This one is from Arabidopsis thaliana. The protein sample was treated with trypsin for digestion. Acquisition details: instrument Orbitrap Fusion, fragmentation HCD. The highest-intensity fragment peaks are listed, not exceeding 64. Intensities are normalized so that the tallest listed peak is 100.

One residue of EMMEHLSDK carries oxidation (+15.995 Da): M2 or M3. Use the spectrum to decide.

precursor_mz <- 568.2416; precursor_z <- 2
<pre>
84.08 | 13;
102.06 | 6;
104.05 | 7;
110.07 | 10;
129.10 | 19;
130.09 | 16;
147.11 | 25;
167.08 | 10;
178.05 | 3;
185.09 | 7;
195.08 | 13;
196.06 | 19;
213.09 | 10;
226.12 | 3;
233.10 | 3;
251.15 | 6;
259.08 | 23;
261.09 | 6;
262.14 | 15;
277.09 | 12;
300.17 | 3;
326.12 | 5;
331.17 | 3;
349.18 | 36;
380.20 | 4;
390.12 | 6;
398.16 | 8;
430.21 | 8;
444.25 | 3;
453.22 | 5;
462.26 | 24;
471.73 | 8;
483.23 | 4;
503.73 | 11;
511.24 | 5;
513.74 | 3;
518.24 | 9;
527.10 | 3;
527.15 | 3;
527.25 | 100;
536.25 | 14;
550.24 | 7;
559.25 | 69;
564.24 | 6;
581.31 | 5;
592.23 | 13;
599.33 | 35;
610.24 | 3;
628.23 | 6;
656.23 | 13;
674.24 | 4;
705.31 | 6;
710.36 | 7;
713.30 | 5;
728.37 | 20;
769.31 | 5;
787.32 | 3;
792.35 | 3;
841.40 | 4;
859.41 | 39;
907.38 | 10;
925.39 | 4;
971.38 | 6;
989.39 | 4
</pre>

Localization to M2 is in line with b_2 at 277.09, y_7²⁺ at 430.21 and y_7 at 859.41; localization to M3 is not. The answer is M2, corresponding to EM[Oxidation]MEHLSDK.

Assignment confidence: 99%
What each peak is: precursor-H2O²⁺ = 559.25, y_7 = 859.41, y_3 = 349.18, y_5 = 599.33, y_1 = 147.11, y_4 = 462.26, b_2-H2O = 259.08, y_6 = 728.37, y_1-H2O = 129.10, y_1-NH3 = 130.09, y_2 = 262.14, precursor-CH4SO²⁺ = 536.25, imm K-NH3 = 84.08, b_5-H2O = 656.23, b_2 = 277.09, y_8²⁺ = 503.73, b_2-CH4SO = 213.09, imm H = 110.07, y_8-CH4SO²⁺ = 471.73, y_7²⁺ = 430.21, internal-MEH = 398.16, y_6-H2O = 710.36, imm M = 104.05, b_3-H2O = 390.12, internal-HL = 251.15, a_1 = 102.06, b_8-H2O = 971.38, internal-ME = 261.09, internal-MEHL = 511.24, internal-HLSD = 453.22, b_6-H2O = 769.31, y_5-H2O = 581.31, b_8 = 989.39, b_5 = 674.24, internal-EHL = 380.20, y_7-H2O = 841.40, b_8-CH4SO = 925.39, internal-ME-CO = 233.10, b_6 = 787.32, b_5-CH4SO = 610.24, y_5²⁺ = 300.17, y_3-H2O = 331.17, y_4-H2O = 444.25